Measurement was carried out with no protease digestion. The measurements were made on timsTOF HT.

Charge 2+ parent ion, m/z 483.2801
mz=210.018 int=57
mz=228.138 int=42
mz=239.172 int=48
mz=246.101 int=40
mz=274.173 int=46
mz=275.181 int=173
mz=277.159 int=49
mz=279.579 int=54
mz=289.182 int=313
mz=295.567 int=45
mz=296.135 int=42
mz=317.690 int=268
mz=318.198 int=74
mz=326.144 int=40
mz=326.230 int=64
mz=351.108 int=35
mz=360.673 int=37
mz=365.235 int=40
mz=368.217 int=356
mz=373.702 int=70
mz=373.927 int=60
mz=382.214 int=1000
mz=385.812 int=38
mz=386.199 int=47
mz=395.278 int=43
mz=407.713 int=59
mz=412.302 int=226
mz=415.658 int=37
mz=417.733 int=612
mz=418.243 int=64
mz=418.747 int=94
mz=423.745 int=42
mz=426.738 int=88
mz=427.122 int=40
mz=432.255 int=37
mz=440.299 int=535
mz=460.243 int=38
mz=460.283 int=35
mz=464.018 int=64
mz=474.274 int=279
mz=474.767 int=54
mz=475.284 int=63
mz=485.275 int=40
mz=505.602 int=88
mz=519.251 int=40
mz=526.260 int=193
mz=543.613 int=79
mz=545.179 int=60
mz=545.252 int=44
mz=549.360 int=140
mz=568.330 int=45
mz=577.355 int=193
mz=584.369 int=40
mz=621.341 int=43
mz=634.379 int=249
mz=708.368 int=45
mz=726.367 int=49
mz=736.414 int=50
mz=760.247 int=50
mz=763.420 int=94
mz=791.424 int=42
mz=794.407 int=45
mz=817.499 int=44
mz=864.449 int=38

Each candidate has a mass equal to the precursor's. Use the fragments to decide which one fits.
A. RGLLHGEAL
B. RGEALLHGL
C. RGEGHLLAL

A - RGLLHGEAL.

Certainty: strong, 95%
Annotation: 382.214 is b7++ | 417.733 is b8++ | 440.299 is b4 | 289.182 is b5++ | 474.274 is precursor-H2O++ | 317.690 is b6++ | 634.379 is b6 | 412.302 is a4 | 526.260 is y5 | 577.355 is b5 | 549.360 is a5 | 763.420 is b7 | 373.702 is b7-NH3++ | 474.767 is precursor-NH3++ | 621.341 is y6-H2O